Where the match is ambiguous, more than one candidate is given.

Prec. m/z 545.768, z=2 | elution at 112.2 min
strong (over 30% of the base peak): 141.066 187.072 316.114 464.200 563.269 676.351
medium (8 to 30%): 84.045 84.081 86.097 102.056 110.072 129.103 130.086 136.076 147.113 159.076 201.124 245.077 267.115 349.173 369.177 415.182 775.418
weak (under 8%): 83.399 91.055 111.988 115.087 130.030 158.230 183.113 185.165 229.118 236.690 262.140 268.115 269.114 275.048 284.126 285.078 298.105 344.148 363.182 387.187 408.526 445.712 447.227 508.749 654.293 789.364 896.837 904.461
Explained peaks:
| m/z | ion |
|---|---|
| 147.11 | y1 |
| 262.14 | y2 |
| 349.17 | y3 |
| 464.20 | y4 |
| 563.27 | y5 |
| 676.35 | y6 |
| 775.42 | y7 |
| 904.46 | y8 |
| 187.07 | b2 |
| 316.11 | b3 |
| 415.18 | b4 |
| 129.10 | y1-H2O |
| 130.09 | y1-NH3 |
| 298.11 | b3-H2O |
| 159.08 | a2 |
| 387.19 | a4 |
| 201.12 | internal EV-CO |
| 229.12 | internal EV |
| 245.08 | internal DE |
| 344.15 | internal DEV |
| 84.05 | Imm-E-H2O |
| 84.08 | Imm-K-NH3 |
| 86.10 | Imm-L/I |
| 102.06 | Imm-E |
Proposed peptide: ADEVIVDSDK [near certain, 99%]
Mods: none; Elemental formula: C45H75N11O20; Explained intensity: 76%; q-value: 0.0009; Precursor neutral mass: 1089.521 Da; Residues whose order the peaks leave open: A1-D2

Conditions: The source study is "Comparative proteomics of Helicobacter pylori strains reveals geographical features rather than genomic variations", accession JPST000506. Conditions of this sample: organism: Helicobacter pylori. Proteins were proteolysed with trypsin.